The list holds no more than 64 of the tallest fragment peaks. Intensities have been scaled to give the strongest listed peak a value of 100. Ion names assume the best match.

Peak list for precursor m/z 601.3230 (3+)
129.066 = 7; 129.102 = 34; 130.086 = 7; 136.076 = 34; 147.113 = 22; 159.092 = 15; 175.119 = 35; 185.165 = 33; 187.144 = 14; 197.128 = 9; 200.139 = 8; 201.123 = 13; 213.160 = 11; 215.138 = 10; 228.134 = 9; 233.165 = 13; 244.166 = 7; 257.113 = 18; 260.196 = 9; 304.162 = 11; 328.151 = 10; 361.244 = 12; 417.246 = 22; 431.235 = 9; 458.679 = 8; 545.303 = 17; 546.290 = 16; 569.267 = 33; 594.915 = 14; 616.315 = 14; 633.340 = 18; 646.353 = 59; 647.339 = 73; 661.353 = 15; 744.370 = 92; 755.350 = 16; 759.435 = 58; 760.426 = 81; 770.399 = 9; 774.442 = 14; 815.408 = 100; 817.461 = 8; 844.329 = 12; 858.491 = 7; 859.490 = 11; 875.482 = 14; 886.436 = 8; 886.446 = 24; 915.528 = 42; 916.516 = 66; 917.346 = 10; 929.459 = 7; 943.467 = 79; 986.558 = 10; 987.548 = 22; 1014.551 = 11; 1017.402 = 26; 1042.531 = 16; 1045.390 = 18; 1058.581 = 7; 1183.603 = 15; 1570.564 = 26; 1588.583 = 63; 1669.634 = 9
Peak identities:
- int GA, 129.066
- y1+, 175.119
- int VL-CO, 185.165
- int LT-CO, 187.144
- int LT-H2O, 197.128
- int VL, 213.160
- int LT, 215.138
- int AGV, 228.134
- y2+, 304.162
- y3+, 417.246
- b4+, 431.235
- y4+, 546.290
- b7+, 616.315
- y5+, 647.339
- b8+, 744.370
- y6+, 760.426
- b9+, 815.408
- y7+, 859.490
- b10+, 886.446
- y8+, 916.516
- b11+, 943.467
- y9+, 987.548
- b12+, 1042.531
- y10+, 1058.581
Top hit: IGIM(ox)GGAQAAGVLTQ(deam)IER (strong) / IGIM(ox)GGAQAAGVLTQIER via the M+1 peak (very weak)
The 1 Da shift has two readings: isotope or deamidation.
PTMs: oxidation on M4 and deamidation on Q15 | Chemical formula: C76H132N22O26S | Theoretical neutral mass: 1800.9404 Da | Error: +3.8 ppm | Matched intensity: 51%

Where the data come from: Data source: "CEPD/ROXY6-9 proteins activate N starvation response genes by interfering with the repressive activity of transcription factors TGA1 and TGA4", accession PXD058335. The sample is from Arabidopsis thaliana. Experimental condition: strain: Col-0; material: root; treatment: biotin 150 µM, 1 h; extract: streptavidin pull-down of biotinylated proteins. The peptides result from digestion with trypsin. Mass spectrometer used: Q Exactive HF. The software merged each recognised isotope cluster into one peak at charge 1.